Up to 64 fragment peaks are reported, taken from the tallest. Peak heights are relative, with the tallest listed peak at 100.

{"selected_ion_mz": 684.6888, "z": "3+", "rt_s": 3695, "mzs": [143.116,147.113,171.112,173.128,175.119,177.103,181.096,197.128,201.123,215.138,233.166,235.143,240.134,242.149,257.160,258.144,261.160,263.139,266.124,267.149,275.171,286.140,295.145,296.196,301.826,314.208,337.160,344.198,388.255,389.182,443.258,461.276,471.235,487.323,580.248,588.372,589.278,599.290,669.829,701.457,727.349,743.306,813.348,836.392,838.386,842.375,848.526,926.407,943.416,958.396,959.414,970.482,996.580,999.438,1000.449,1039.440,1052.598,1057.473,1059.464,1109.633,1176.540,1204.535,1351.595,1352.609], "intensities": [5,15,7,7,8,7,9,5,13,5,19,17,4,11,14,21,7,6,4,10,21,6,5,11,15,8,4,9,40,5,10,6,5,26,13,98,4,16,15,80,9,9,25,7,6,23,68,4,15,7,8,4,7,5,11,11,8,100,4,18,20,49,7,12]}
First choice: VYAHQQDTGGFFITVLQK, probability 99%
Calculated monoisotopic mass: 2051.0476 Da | Precursor error: -1.5 ppm | Intensity explained: 78% | From protein: SAM-dependent MTase RsmB/NOP-type domain-containing protein (SMACR_01688, A0A8S9A375) | Protein positions: 489-506 | Species: Sordaria macrospora | Measured neutral mass: 2051.045 Da | Order not shown by the fragments: V1-Y2, A3-H4
Fragment matches:
- 147.113: y1
- 173.128: int TV-CO
- 197.128: int IT-H2O
- 201.123: int TV
- 215.138: int IT
- 233.166: int FI-CO
- 235.143: a2
- 242.149: int LQ
- 257.160: y2-H2O
- 258.144: y2-NH3
- 261.160: int FI
- 263.139: b2
- 266.124: int HQ
- 267.149: int FF-CO
- 275.171: y2
- 295.145: int FF
- 296.196: int ITV-H2O
- 314.208: int ITV
- 337.160: int AHQ
- 388.255: y3
- 461.276: int FITV
- 471.235: b4
- 487.323: y4
- 588.372: y5
- 599.290: b5
- 701.457: y6
- 727.349: b6
- 842.375: b7
- 848.526: y7
- 926.407: b8-NH3
- 943.416: b8
- 1000.449: b9
- 1052.598: y9
- 1057.473: b10
- 1109.633: y10
- 1176.540: a11
- 1204.535: b11
- 1351.595: b12

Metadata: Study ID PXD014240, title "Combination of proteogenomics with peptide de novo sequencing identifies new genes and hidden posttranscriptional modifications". Sampled organism(s): Sordaria macrospora. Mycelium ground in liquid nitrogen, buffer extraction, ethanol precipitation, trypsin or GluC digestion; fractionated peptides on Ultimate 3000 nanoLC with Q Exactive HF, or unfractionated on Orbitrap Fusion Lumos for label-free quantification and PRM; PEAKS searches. The peptides come from proteins digested with trypsin.